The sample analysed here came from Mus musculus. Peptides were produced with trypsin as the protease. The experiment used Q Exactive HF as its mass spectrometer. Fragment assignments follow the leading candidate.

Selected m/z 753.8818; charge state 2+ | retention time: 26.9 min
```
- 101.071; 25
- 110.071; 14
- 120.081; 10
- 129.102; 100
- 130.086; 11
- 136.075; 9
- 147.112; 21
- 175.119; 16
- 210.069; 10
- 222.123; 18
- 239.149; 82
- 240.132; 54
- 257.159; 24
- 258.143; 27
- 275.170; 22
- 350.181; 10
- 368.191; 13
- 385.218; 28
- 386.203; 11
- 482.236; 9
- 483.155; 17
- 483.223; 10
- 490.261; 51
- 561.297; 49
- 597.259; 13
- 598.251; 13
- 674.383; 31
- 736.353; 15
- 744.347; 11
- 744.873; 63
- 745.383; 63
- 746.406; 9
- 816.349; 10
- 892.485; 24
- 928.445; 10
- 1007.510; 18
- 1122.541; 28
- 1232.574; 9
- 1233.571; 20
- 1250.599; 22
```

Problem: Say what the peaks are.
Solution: 147.112 -> y(1) +K; 275.170 -> y(2) +Q; 490.261 -> y(4) +SQ; 561.297 -> y(5) +A; 674.383 -> y(6) +L; 892.485 -> y(8) +FA; 1007.510 -> y(9) +D; 1122.541 -> y(10) +D; 1250.599 -> y(11) +Q; 257.159 -> b(2) +QK; 385.218 -> b(3) +Q; 1232.574 -> b(11); 129.102 -> y(1)-18; 130.086 -> y(1)-17; 258.143 -> y(2)-17; 386.203 -> y(3)-17; 1233.571 -> y(11)-17; 239.149 -> b(2)-18; 240.132 -> b(2)-17; 368.191 -> b(3)-17; 482.236 -> b(4)-18; 483.223 -> b(4)-17; 597.259 -> b(5)-18; 598.251 -> b(5)-17; 816.349 -> b(7)-17; 928.445 -> b(8)-18; 101.071 -> a(1); 744.873 -> p-18^2; 120.081 -> imm. F

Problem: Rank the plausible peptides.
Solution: QKQDDFALASQQK 99%

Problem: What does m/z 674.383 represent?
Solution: The peak at m/z 674.383 is the ion y(6), which here means the last 6 residues (LASQQK), charge 1+.

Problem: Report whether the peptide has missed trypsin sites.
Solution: 1 skipped, after K2.

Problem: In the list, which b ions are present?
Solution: b2, b3 and b11.

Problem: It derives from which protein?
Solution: 3-ketoacyl-CoA thiolase A, peroxisomal (Acaa1a, Q921H8), residues 197 to 209.